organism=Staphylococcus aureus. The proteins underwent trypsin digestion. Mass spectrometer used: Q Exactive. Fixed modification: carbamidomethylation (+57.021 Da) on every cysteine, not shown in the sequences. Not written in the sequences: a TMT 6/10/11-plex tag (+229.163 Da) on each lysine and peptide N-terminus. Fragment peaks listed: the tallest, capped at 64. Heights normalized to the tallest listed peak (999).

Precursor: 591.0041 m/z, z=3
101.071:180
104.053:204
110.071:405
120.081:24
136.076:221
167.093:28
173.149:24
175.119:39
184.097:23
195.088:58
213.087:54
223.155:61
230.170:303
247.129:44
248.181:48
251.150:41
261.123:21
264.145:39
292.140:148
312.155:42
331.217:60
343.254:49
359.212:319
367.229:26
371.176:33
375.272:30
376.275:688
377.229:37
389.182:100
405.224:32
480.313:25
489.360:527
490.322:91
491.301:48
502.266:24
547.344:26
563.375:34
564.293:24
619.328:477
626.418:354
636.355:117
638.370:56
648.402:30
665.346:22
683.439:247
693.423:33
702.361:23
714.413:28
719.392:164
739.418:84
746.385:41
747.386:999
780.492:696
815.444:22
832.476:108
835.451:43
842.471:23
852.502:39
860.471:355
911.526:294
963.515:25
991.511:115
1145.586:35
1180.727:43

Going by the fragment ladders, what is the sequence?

The precursor sits at m/z 591.0041 with charge 3+, so the neutral mass is 1769.990 Da.

y fragments, read from the C-terminus, starting with one water and one proton (19.018):
y1 376.275: +357.257 = K(+229.16)
y2 489.360: +113.085 = L/I
y3 626.418: +137.058 = H
y4 683.439: +57.021 = G
y5 780.492: +97.053 = P
y6 911.526: +131.034 = M
Final y -> MH+: 859.47 = a gap (residues unknown)

b series, N-terminal residue first, counted from a proton (1.007):
b1 359.212: +358.205 = E with the terminal +229.16
b3 619.328: +260.116 = a gap (could be L/I + M(+15.99), or P + Y, in either order)
b4 747.386: +128.058 = Q
b5 860.471: +113.085 = L/I
b6 991.511: +131.040 = M
b8 1145.586: +154.075 = a gap (could be G + P, in either order)
Gap from the last b ion to MH+ - H2O: 607.40 = a gap (residues unknown)

Partial sequence: E<gap 260.116>QLMPGHLK. L = Leu or Ile.

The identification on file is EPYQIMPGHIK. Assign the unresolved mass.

- PY: calculated 260.116, observed 260.116
Calculated mass 1769.990 Da; observed 1769.990 Da.

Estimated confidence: almost certain, 99%
Ion assignments: 101.071: Q immonium | 104.053: M immonium | 110.071: H immonium | 136.076: Y immonium | 167.093: int. GH-CO | 195.088: int. GH | 223.155: int. HI-CO | 230.170: intact tag | 251.150: int. HI | 261.123: int. PY | 292.140: int. PGH | 331.217: a1 | 359.212: b1 | 376.275: y1 | 389.182: int. PYQ | 405.224: int. PGHI | 489.360: y2 | 502.266: int. PYQI | 619.328: b3 | 626.418: y3 | 683.439: y4 | 719.392: a4 | 747.386: b4 | 780.492: y5 | 832.476: a5 | 860.471: b5 | 911.526: y6 | 963.515: a6 | 991.511: b6 | 1145.586: b8